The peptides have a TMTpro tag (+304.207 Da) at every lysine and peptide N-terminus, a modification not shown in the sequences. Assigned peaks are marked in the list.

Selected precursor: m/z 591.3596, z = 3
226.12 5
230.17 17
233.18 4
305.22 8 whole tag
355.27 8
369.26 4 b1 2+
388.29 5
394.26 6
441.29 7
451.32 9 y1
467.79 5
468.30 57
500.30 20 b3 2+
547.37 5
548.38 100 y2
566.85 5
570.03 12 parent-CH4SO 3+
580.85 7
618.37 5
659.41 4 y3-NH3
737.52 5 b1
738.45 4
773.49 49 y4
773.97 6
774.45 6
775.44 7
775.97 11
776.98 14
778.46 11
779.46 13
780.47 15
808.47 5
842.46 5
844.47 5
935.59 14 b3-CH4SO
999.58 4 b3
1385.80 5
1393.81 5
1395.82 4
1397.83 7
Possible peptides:
* KM(ox)DPQPK [almost certain]
Mods: oxidation on M2
Monoisotopic mass: 1771.0484 Da
Explained intensity: 47%
Backbone bonds with an ion: 4 of 6
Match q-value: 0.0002
Protein match: Macrophage mannose receptor 1 (Mrc1, Q61830)
Position in protein: 1377-1383
Stretches of unproven order: M2-D3, P4-Q5

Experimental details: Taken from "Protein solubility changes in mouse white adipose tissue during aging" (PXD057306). Species: Mus musculus. Conditions of this sample: run type: fraction series; material: white adipose tissue; fraction: basic pH reverse phase fraction 34. Digestion enzyme: trypsin. Which instrument and fragmentation? Q Exactive HF and HCD.